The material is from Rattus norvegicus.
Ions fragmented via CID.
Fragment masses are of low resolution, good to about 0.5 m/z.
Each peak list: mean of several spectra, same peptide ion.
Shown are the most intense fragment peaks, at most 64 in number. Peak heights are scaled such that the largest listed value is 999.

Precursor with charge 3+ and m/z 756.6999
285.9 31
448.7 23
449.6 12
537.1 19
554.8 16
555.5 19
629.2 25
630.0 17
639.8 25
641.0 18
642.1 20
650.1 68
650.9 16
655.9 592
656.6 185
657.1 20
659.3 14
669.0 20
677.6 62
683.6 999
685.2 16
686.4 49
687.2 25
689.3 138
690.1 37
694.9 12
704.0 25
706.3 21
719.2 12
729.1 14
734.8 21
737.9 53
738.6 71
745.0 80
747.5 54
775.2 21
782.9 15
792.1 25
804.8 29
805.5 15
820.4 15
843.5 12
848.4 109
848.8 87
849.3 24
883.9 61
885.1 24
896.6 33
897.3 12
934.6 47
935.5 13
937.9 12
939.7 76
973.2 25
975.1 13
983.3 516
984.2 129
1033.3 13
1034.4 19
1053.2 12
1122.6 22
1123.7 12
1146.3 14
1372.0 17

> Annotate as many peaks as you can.
y7 (629.2), y8 (686.4), y10 (896.6), y10++ (448.7), y12 (1122.6), y13++ (639.8), y14++ (704.0), y15++ (747.5), y16++ (804.8), y17++ (848.4), y18++ (883.9), y19++ (934.6), y20++ (983.3), y20+++ (655.9), y21+++ (689.3), b8 (775.2), b15++ (792.1), y15-H2O++ (738.6), y21-H2O+++ (683.6), y12 iso1 (1123.7)

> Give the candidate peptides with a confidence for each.
1. DSTPTASDSQRPEPLGPGGVSGR 0.99

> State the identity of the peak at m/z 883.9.
Peak at m/z 883.9, assigned y18++: the last 18 residues (ASDSQRPEPLGPGGVSGR), charge 2+.

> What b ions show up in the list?
b8 and b15.